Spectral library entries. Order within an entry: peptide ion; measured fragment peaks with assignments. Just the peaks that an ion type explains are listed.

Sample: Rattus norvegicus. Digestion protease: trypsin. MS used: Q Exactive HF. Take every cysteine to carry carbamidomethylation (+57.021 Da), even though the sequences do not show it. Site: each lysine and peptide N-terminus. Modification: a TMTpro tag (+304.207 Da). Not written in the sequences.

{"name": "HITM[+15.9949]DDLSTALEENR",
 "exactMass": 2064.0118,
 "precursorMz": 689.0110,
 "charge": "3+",
 "ms2": {"1033.494": [100, "b_6"],"919.448": [94, "y_8"],"442.273": [87, "b_1"],"832.416": [53, "y_7"],"555.357": [44, "b_2"],"731.368": [44, "y_6"],"969.496": [41, "b_6-64"],"656.405": [39, "b_3"],"660.332": [36, "y_5"],"1032.531": [25, "y_9"],"638.394": [25, "b_3-18"],"547.247": [19, "y_4"],"918.467": [19, "b_5"],"414.278": [19, "a_1"],"175.119": [18, "y_1"],"289.162": [17, "y_2"],"1262.586": [16, "y_11"],"1147.560": [15, "y_10"],"854.469": [14, "b_5-64"],"305.214": [13, "cleaved tag"],"418.204": [13, "y_3"],"1015.484": [13, "b_6-18"],"803.441": [12, "b_4"],"1146.577": [12, "b_7"],"527.363": [12, "a_2"],"110.071": [12, "H immonium"],"479.144": [11, "internal TM[+15.9949]DD"],"785.430": [11, "b_4-18"],"221.640": [9, "b_1^2"],"378.096": [9, "internal M[+15.9949]DD"],"1215.599": [8, "b_8-18"],"1118.584": [7, "a_7"],"1345.621": [6, "y_12-64"],"272.135": [6, "y_2-17"],"263.070": [5, "internal M[+15.9949]D"],"902.429": [5, "y_8-17"],"739.442": [5, "b_4-64"],"1082.581": [5, "b_7-64"],"901.437": [5, "y_8-18"],"364.117": [5, "internal TM[+15.9949]D"],"158.092": [4, "y_1-17"],"249.090": [4, "internal TM[+15.9949]"]}}
Confidence: secure, 99%

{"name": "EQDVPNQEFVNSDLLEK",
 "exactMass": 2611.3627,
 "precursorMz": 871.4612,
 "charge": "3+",
 "ms2": {"776.411": [100, "b_4"],"677.343": [47, "b_3"],"580.363": [29, "y_2"],"693.447": [22, "y_3"],"451.320": [21, "y_1"],"1244.608": [18, "b_8"],"469.204": [17, "internal PNQE"],"1115.566": [13, "b_7"],"1122.633": [11, "y_7"],"340.161": [10, "internal PNQ"],"806.531": [10, "y_4"],"748.417": [8, "a_4"],"987.507": [7, "b_6"],"1008.590": [7, "y_6"],"120.081": [7, "F immonium"],"921.559": [6, "y_5"],"1391.677": [5, "b_9"],"616.273": [5, "internal PNQEF"],"212.103": [5, "internal PN"],"1227.582": [5, "b_8-17"],"305.214": [4, "cleaved tag"],"202.082": [4, "internal NS"],"1221.703": [3, "y_8"],"1105.613": [3, "y_7-17"],"562.352": [3, "y_2-18"],"434.257": [3, "b_1"],"317.109": [3, "internal NSD"],"1490.744": [2, "b_10"],"562.315": [2, "b_2"],"258.108": [2, "internal QE"],"1368.773": [2, "y_9"],"715.341": [2, "internal PNQEFV"],"758.400": [2, "b_4-18"],"430.193": [1, "internal NSDL"],"1087.578": [1, "a_7"],"1097.549": [1, "b_7-18"],"405.177": [1, "internal QEF"],"214.119": [1, "internal VN"],"1204.681": [1, "y_8-17"]}}
Confidence: secure, 99%

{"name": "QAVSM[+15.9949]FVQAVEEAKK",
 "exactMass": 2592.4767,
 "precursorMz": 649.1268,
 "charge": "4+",
 "ms2": {"837.446": [100, "b_5"],"603.379": [96, "b_3"],"120.081": [83, "F immonium"],"1510.910": [77, "y_8"],"1212.745": [77, "y_5"],"1311.814": [75, "y_6"],"1382.850": [74, "y_7"],"451.320": [67, "y_1"],"984.514": [60, "b_6"],"819.435": [56, "b_5-18"],"504.310": [53, "b_2"],"1493.887": [51, "y_8-17"],"690.411": [41, "b_4"],"672.401": [36, "b_4-18"],"1083.702": [33, "y_4"],"954.660": [29, "y_3"],"1083.584": [27, "b_7"],"305.215": [21, "cleaved tag"],"433.273": [20, "b_1"],"883.622": [18, "y_2"],"1282.678": [16, "b_9"],"1609.977": [15, "y_9"],"217.064": [14, "internal SM[+15.9949]-18"],"575.384": [10, "a_3"],"920.516": [9, "b_6-64"],"1194.734": [9, "y_5-18"],"235.075": [8, "internal SM[+15.9949]"],"228.134": [8, "internal VQ"],"773.448": [8, "b_5-64"],"1019.587": [7, "b_7-64"],"956.519": [7, "a_6"],"1492.897": [7, "y_8-18"],"1757.046": [7, "y_10"],"200.103": [6, "internal QA"],"299.172": [6, "internal VQA"],"382.143": [6, "internal SM[+15.9949]F"],"1218.681": [6, "b_9-64"],"762.431": [4, "internal EEAK"]}}
Confidence: secure, 99%

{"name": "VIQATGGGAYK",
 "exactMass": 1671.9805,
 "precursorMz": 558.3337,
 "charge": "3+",
 "ms2": {"645.425": [100, "b_3"],"614.383": [99, "y_2"],"451.320": [92, "y_1"],"517.367": [86, "b_2"],"404.283": [65, "b_1"],"716.462": [63, "b_4"],"136.076": [41, "Y immonium"],"856.482": [21, "y_6"],"856.521": [20, "b_6-18"],"817.510": [18, "b_5"],"685.420": [17, "y_3"],"742.442": [16, "y_4"],"931.552": [13, "b_7"],"799.498": [13, "b_5-18"],"799.458": [13, "y_5"],"988.574": [11, "b_8"],"305.214": [11, "cleaved tag"],"970.563": [11, "b_8-18"],"376.288": [10, "a_1"],"913.542": [9, "b_7-18"],"172.072": [8, "internal GGG"],"874.531": [7, "b_6"],"617.430": [5, "a_3"],"1059.611": [5, "b_9"],"957.533": [5, "y_7"],"688.468": [5, "a_4"],"242.150": [5, "internal IQ"],"216.098": [4, "internal TGG"],"141.066": [4, "internal TG-18"],"243.109": [4, "internal GGGA"],"273.119": [4, "internal TGGG"],"155.081": [4, "internal AT-18"],"159.076": [4, "internal TG"],"115.050": [3, "internal GG"],"489.371": [3, "a_2"],"789.515": [3, "a_5"],"198.087": [3, "internal TGG-18"],"699.435": [3, "b_4-17"],"173.092": [3, "internal AT"],"145.097": [3, "internal AT-28"],"186.087": [2, "internal GGA"],"1028.569": [2, "y_8"],"1031.616": [2, "a_9"],"287.135": [1, "internal ATGG"],"200.103": [1, "internal QA"],"1010.561": [1, "y_8-18"],"939.521": [1, "y_7-18"]}}
Confidence: secure, 99%